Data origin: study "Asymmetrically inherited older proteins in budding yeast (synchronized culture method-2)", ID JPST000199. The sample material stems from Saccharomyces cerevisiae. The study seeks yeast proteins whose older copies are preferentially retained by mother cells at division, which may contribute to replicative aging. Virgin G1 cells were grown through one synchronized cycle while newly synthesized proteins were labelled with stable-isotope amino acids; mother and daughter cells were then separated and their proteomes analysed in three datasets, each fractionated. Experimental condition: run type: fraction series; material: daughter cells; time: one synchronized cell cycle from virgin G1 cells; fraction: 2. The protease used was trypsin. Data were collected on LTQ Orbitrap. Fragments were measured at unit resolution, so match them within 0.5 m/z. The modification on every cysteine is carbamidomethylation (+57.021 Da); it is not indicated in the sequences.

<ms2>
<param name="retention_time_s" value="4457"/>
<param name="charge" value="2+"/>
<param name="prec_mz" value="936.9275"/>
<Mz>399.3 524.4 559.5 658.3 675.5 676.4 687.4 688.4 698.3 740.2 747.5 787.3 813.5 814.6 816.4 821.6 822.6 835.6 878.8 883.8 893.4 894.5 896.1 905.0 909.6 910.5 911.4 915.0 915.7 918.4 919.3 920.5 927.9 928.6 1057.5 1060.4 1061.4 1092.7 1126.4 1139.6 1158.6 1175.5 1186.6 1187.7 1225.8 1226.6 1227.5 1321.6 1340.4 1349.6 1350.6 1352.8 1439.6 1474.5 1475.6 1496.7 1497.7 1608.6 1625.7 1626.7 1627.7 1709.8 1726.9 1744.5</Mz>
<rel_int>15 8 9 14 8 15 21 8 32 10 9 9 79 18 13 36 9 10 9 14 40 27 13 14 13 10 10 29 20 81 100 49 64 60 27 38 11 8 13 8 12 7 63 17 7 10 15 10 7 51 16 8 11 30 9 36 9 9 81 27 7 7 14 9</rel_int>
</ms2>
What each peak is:
| m/z | ion |
|---|---|
| 524.4 | y4 |
| 687.4 | y5 |
| 816.4 | y6 |
| 1060.4 | y8 |
| 1175.5 | y9 |
| 1474.5 | y12 |
| 399.3 | b3 |
| 698.3 | b6 |
| 813.5 | b7 |
| 1057.5 | b9 |
| 1186.6 | b10 |
| 1349.6 | b11 |
| 675.5 | b11^2 |
| 1496.7 | b12 |
| 1625.7 | b13 |
| 1726.9 | b14 |
| 911.4 | b8-NH3 |
| 1608.6 | b13-NH3 |
| 1709.8 | b14-NH3 |
| 1321.6 | a11 |
| 927.9 | parent-H2O^2 |
| 688.4 | y5 13C |
| 814.6 | b7 13C |
| 1061.4 | y8 13C |
| 1187.7 | b10 13C |
| 1350.6 | b11 13C |
| 1475.6 | y12 13C |
| 1497.7 | b12 13C |
| 1626.7 | b13 13C |
Matches:
  RIEGIEDDEEYFETK (prob. 0.99)
Modifications: none | Monoisotopic mass: 1871.8425 Da | Mass error: -1.1 ppm | Bond coverage: 9 of 14 | Protein: Uncharacterized protein YOR238W (YOR238W, Q08634) | Stretches of unproven order: R1-E3, G4-E6, D8-E9